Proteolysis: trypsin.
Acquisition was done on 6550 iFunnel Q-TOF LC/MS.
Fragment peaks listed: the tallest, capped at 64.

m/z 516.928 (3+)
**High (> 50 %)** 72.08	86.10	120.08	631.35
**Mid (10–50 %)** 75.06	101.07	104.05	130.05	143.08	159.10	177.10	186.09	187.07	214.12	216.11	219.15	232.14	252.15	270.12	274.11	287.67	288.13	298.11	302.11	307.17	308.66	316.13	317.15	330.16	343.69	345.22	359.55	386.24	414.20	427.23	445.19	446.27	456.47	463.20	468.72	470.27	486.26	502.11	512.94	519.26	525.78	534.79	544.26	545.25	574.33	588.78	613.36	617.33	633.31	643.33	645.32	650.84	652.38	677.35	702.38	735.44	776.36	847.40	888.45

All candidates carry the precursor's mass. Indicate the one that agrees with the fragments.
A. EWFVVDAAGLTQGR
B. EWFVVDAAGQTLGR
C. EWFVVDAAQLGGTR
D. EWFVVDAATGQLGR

It's B: EWFVVDAAGQTLGR.

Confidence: almost certain
Annotated peaks:
ion	m/z
y_2+ +GR	232.14
y_3+ +L	345.22
y_4+ +T	446.27
y_5+ +Q	574.33
y_5++	287.67
y_6+ +G	631.35
y_7+ +A	702.38
y_9+ +DA	888.45
y_12++ +FVV	617.33
b_2+ +EW	316.13
b_3+ +F	463.20
b_6+ +VVD	776.36
b_7+ +A	847.40
y_6-H2O++	307.17
y_11-H2O++	534.79
b_2-H2O+	298.11
b_3-H2O+	445.19
b_4-H2O+	544.26
b_5-H2O+	643.33
a_2+	288.13
int. AA	143.08
int. GQ	186.09
int. DA	187.07
immonium V	72.08
immonium L/I	86.10
immonium Q	101.07
immonium F	120.08